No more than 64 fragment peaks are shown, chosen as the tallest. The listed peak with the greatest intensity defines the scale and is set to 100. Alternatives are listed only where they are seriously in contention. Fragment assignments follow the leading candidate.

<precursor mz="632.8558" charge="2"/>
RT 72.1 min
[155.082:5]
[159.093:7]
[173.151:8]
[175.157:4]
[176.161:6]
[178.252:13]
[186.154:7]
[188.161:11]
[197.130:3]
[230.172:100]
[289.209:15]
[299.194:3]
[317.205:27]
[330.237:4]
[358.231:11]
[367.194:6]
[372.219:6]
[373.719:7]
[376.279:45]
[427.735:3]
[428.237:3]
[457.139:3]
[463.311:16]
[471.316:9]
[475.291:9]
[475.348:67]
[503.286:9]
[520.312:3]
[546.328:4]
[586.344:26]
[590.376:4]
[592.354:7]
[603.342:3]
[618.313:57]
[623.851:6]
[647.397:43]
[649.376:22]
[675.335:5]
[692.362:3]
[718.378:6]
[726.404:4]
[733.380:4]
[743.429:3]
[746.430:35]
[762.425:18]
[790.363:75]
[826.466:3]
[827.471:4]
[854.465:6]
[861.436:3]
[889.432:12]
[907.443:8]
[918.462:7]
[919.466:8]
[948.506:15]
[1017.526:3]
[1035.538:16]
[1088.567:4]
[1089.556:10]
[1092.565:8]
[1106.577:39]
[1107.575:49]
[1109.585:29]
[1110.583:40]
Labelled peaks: y1 +K[TMT6plex] = 376.279 | y2 +V = 475.348 | y3 +D = 590.376 | y4 +G = 647.397 | y5 +D = 762.425 | y6 +W = 948.506 | b1 +[TMT6plex]-S = 317.205 | b2 +W = 503.286 | b3 +D = 618.313 | b4 +G = 675.335 | b5 +D = 790.363 | b6 +V = 889.432 | a1 = 289.209 | a2 = 475.291 | a6 = 861.436 | precursor-H2O++ = 623.851 | imm(W) = 159.093 | intact tag = 230.172
Possible identities: {"[TMT6plex]-SWDGDVK[TMT6plex]": "confident, 99%"}
PTMs: a TMT 6/10/11-plex tag on the N-terminus and a TMT 6/10/11-plex tag on K7
Calculated mass: 1263.6865 Da
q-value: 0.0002
Measured neutral mass: 1263.697 Da
Stretches of unproven order: none

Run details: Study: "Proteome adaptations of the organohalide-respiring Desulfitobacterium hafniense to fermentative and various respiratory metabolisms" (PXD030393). Sample from Desulfitobacterium hafniense DCB-2. The sample: strain: DCB-2; material: cells; extract: OFF-Gel peptide fraction; fraction: 01. Proteins were proteolysed with trypsin. Instrument: Orbitrap Fusion Lumos (fragmentation by HCD).